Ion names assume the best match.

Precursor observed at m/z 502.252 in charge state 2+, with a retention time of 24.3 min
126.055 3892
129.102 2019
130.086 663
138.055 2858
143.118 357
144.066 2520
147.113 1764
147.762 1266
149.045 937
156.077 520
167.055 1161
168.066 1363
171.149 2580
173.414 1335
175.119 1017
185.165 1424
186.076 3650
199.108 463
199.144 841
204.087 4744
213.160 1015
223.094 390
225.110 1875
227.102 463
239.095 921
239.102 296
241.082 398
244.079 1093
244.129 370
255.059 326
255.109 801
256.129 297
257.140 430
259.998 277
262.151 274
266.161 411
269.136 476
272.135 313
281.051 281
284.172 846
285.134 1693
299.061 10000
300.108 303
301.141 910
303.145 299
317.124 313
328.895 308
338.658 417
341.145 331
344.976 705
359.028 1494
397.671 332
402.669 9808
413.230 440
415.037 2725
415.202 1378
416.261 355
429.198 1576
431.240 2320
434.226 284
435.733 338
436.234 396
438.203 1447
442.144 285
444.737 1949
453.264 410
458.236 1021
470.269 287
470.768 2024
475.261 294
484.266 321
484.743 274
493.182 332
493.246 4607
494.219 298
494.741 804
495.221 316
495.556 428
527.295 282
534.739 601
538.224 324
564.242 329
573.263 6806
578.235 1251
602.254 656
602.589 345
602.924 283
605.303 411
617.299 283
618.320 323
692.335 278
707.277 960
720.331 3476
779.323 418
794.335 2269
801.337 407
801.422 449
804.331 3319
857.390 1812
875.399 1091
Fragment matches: 147.113 (y(1)); 284.172 (y(2)); 431.240 (y(3)); 444.737 (y(7)(2+)); 272.135 (b(2)); 458.236 (b(4)); 573.263 (b(5)); 720.331 (b(6)); 857.390 (b(7)); 429.198 (b(7)(2+)); 129.102 (y(1)-H2O); 130.086 (y(1)-NH3); 266.161 (y(2)-H2O); 413.230 (y(3)-H2O); 435.733 (y(7)-H2O(2+)); 255.109 (b(2)-NH3); 692.335 (a(6)); 493.246 (precursor-H2O(2+))
Leading candidate: DRVSDFHK
Estimated confidence: firm
Also possible: none in contention
PTMs: none | Elemental formula: C43H66N14O14 | Calculated mass: 1002.4883 Da | Matched intensity: 25% | Bond coverage: 6 of 7 | Taxon: Homo sapiens | Residues the ladder does not order: V3-S4

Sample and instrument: Source species: Homo sapiens. The sample: strain: SKOV-3; material: total cell lysate; genotype: COSMC knockout (SimpleCell); medium: McCoy's 5a with 10% fetal calf serum; health: ovarian cancer; extract: VVA lectin weak affinity chromatography Tn-glycopeptide enrichment. Peptides were produced with trypsin as the protease. Acquired on Orbitrap Fusion with HCD.